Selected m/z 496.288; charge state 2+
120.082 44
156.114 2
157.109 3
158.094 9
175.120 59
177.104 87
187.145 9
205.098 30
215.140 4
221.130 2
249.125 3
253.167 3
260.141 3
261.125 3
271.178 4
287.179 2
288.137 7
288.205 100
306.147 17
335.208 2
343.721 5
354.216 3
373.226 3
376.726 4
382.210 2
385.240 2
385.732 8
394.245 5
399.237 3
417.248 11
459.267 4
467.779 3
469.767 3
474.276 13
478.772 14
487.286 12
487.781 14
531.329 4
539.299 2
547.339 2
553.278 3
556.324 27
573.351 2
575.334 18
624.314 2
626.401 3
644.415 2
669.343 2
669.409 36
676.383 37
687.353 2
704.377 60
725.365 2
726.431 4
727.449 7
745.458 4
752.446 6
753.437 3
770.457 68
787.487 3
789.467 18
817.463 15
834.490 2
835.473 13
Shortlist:
1. GFTLREIR: firm, 99%
Formula: C44H74N14O12 | Theoretical neutral mass: 990.5611 Da | Matched intensity: 87% | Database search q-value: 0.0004 | Protein: 60S ribosomal protein L13 (LOC113497028, A0A7E5VV98) | Position in protein: 74-81 | Observed mass: 990.561 Da
Peaks accounted for: 120.082 F immonium, 157.109 y1-H2O, 158.094 y1-NH3, 175.120 y1, 177.104 a2, 187.145 internal TL-CO, 205.098 b2, 215.140 internal TL, 221.130 internal FT-CO, 249.125 internal FT, 271.178 y2-NH3, 287.179 y4 2+, 288.137 b3-H2O, 288.205 y2, 306.147 b3, 335.208 y5-NH3 2+, 343.721 y5 2+, 385.240 y6-H2O 2+, 385.732 y6-NH3 2+, 394.245 y6 2+, 399.237 y3-H2O, 417.248 y3, 459.267 y7-NH3 2+, 467.779 y7 2+, 487.286 prec-H2O 2+, 487.781 prec-NH3 2+, 547.339 a5, 556.324 y4-NH3, 573.351 y4, 575.334 b5, 669.409 y5-NH3, 676.383 a6, 687.353 b6-NH3, 704.377 b6, 770.457 y6-NH3, 787.487 y6, 789.467 a7, 817.463 b7

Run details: Species: Trichoplusia ni. Sample conditions: strain: High Five cells; material: purified recombinant human UBR4/KCMF1/CALM1 complex with copurified insect proteins; extract: HisTrap affinity and size-exclusion purification. Protease: trypsin. Instrument: Orbitrap Exploris 480, HCD.